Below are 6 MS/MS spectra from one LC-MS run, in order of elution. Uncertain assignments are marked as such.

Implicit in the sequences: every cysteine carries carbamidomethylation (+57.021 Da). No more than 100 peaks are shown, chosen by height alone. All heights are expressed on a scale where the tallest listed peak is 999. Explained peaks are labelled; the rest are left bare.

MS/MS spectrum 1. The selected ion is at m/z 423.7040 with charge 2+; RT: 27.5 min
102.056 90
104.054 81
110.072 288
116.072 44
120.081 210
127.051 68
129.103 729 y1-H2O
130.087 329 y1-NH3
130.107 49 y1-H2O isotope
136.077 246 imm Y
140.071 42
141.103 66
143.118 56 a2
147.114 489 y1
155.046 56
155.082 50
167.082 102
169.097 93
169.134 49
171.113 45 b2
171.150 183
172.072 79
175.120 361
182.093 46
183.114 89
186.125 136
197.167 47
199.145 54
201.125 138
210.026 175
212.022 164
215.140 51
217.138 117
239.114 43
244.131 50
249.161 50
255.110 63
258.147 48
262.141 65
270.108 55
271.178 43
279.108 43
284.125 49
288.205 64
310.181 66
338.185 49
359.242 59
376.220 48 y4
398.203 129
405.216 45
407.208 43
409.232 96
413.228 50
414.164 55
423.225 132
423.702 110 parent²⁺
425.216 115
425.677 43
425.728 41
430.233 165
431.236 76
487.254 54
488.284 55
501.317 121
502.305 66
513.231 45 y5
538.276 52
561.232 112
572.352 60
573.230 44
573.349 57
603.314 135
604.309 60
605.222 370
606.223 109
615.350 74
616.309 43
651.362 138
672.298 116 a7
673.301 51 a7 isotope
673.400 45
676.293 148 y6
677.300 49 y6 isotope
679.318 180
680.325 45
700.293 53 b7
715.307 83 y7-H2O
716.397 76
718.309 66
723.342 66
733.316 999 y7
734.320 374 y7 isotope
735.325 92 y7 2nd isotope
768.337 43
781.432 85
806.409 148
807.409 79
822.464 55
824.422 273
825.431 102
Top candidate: IGYDAASK, carrying a sodium ion in place of a proton (+21.982 Da) at an undetermined site
Confidence in the match: 90%
Alternatives: -
Source protein: fumarate hydratase (FUM12, A0A1D8PKV4)

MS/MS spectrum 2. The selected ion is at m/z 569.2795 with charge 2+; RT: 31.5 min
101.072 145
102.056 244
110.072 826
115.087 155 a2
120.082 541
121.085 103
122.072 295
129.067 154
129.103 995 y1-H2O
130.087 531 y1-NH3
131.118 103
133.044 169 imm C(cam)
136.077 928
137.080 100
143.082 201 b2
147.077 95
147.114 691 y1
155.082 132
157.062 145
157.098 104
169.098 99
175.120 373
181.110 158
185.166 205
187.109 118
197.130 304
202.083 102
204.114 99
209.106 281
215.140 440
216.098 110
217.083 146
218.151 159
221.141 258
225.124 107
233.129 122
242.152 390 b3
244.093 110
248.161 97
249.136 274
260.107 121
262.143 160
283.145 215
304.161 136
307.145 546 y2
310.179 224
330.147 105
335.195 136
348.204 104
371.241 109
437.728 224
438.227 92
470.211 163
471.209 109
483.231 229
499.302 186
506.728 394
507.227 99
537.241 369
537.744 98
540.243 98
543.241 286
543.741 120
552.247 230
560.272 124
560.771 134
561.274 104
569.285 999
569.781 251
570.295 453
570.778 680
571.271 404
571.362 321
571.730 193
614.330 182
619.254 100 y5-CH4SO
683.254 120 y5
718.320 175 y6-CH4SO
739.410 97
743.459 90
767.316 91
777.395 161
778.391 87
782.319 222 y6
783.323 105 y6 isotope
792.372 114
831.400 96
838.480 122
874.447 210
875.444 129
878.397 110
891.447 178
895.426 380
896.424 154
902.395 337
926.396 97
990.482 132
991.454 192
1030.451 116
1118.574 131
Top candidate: AAVIVDNM(ox)CK at M+1
Confidence in the match: 80%
Alternatives: -

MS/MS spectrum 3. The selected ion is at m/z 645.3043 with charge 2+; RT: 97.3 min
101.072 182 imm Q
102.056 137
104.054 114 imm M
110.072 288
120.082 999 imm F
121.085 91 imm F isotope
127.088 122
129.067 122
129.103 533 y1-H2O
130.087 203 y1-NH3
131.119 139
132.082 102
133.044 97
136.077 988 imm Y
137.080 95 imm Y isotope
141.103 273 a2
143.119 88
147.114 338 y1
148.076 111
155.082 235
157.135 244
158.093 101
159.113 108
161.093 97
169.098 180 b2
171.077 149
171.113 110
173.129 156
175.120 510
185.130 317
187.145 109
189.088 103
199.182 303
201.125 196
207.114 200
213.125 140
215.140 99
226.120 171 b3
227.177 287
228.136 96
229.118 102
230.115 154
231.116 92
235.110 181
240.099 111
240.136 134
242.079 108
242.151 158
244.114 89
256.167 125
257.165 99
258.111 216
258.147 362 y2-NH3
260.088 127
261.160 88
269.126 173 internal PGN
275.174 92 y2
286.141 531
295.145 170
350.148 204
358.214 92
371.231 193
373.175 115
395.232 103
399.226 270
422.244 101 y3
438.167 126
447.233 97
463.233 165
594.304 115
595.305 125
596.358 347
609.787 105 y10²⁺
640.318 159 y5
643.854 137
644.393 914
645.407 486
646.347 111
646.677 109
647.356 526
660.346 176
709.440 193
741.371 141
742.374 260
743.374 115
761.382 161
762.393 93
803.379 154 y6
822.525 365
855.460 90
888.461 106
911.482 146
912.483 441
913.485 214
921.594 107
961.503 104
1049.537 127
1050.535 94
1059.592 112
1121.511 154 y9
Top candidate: APGNFYSMFQK
Confidence in the match: 95%
Alternatives: -
Source protein: Gcf1p (GCF1, Q59QB8)

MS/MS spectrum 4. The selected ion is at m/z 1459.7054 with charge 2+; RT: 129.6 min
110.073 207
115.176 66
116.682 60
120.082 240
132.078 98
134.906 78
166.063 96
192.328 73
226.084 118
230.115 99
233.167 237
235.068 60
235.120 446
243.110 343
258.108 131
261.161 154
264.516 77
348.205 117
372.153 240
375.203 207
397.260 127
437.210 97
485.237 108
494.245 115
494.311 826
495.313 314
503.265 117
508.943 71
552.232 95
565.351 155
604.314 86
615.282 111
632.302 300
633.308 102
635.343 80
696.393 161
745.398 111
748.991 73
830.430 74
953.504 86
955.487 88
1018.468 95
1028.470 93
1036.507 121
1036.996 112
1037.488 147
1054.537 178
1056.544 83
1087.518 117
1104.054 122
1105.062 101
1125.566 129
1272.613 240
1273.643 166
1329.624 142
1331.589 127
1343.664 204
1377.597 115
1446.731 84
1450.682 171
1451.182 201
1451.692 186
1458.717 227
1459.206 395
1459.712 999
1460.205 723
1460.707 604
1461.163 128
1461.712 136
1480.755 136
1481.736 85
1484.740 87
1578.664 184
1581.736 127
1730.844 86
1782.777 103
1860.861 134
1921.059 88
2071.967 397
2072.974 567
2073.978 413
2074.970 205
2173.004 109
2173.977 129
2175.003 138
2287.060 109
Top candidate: unknown

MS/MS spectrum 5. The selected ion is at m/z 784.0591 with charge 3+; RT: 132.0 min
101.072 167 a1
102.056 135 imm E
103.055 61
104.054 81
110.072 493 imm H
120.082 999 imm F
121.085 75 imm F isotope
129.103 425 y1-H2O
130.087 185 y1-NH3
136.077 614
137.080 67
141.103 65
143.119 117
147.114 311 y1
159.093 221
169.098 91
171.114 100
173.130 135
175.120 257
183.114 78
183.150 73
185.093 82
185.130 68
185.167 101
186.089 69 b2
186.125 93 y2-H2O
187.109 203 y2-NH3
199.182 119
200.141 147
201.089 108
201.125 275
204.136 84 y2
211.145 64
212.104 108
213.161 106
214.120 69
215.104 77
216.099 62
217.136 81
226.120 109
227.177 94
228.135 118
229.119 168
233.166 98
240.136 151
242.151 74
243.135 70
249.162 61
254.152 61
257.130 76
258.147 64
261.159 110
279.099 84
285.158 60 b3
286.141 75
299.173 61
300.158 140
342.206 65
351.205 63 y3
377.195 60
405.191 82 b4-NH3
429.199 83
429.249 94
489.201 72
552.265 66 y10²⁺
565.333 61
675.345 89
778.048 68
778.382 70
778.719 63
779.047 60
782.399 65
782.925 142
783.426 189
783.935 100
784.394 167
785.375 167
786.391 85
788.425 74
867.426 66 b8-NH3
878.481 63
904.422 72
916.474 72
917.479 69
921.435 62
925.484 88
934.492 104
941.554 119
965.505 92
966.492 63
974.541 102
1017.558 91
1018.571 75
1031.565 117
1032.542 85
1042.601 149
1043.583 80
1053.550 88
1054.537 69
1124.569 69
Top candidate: QGVHFPAFTFLNHAETEAFGK at M+2
Confidence in the match: 50%
Alternatives: -

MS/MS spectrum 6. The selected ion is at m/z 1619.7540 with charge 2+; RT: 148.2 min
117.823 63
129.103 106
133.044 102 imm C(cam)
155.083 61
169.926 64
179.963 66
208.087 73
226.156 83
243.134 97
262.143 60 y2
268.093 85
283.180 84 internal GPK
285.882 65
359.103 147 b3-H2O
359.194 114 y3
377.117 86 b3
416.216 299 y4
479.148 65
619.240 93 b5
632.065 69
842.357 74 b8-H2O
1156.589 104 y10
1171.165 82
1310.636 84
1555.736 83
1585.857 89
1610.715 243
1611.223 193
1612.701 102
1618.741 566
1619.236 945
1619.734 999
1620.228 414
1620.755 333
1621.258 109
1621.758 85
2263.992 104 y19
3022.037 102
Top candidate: ESCLELGALSSEEFDQWVRPENMIGPKD at M+2
Confidence in the match: 80%
Alternatives: ESCLELGALSSEEFDQ(deam)WVRPENMIGPKD at M+1 (5%)
Source protein: fumarate hydratase (FOB64_001628, A0A8H6C4P0)

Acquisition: Sample organism: Candida albicans. Sample details: material: isolated mitochondria; extract: FASP trypsin digest. Proteins were subjected to digestion with trypsin. Instrument: LTQ Orbitrap Elite; fragmentation: HCD.